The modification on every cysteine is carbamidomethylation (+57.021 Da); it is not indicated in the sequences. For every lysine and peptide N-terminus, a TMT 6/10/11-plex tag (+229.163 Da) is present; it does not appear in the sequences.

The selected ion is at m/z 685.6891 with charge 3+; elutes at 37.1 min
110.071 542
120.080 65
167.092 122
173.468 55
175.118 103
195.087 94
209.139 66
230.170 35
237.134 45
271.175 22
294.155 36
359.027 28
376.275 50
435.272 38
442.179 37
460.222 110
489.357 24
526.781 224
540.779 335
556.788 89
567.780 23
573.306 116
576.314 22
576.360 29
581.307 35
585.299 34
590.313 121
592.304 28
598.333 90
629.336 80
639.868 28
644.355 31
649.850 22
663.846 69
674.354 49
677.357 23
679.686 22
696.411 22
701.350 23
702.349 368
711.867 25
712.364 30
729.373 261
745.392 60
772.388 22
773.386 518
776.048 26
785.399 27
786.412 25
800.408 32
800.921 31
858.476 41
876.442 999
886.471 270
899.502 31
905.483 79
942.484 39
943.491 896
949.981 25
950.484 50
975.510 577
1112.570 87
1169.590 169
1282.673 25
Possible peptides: {"DDLEALGHVFMYFLR": "near certain, 99%"}
Mods: only the fixed ones | Formula: C93[13C]4H144N21[15N]O25S | Precursor mass error: -2.1 ppm | Cleavages seen: 12 of 14 | From protein: non-specific serine/threonine protein kinase (CTHT_0045140, G0S9A6) | Species: Chaetomium thermophilum | Stretches of unproven order: D1-D2, F13-L14
Peak labels:
y6: 876.442
b7: 943.491
y7: 975.510
immonium H: 110.071
b5: 773.386
b4: 702.349
b8(2+): 540.779
b6: 886.471
y5: 729.373
y9: 1169.590
int. GH-28: 167.092
b9(2+): 590.313
b3: 573.306
b2: 460.222
y1: 175.118
int. GH: 195.087
y4: 598.333
y8(2+): 556.788
y8: 1112.570
b10(2+): 663.846
int. HV-28: 209.139
immonium F: 120.080
a5: 745.392
a4: 674.354
int. HV: 237.134
a6: 858.476
y3: 435.272
int. FMY: 442.179
int. GHV: 294.155
tag ion: 230.170
y4-17: 581.307
y9(2+): 585.299
y10: 1282.673
y11(2+): 677.357
y2-17: 271.175
prec-18(3+): 679.686

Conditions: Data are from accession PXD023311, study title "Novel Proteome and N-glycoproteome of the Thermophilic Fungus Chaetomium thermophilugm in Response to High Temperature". In terms of species, the sample is from Thermochaetoides thermophila. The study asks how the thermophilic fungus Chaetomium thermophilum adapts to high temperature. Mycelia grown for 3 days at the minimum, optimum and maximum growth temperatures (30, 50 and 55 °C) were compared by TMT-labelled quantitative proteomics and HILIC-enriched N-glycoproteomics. Sample conditions: strain: CGMCC 3.17990; material: mycelium; medium: CCM medium; time: 3 days growth; temperature: 30, 50 and 55 °C mixed in one TMT set; fraction: 17. Protease for the digest: trypsin. Spectra were acquired by HCD fragmentation; the instrument was Q Exactive Plus.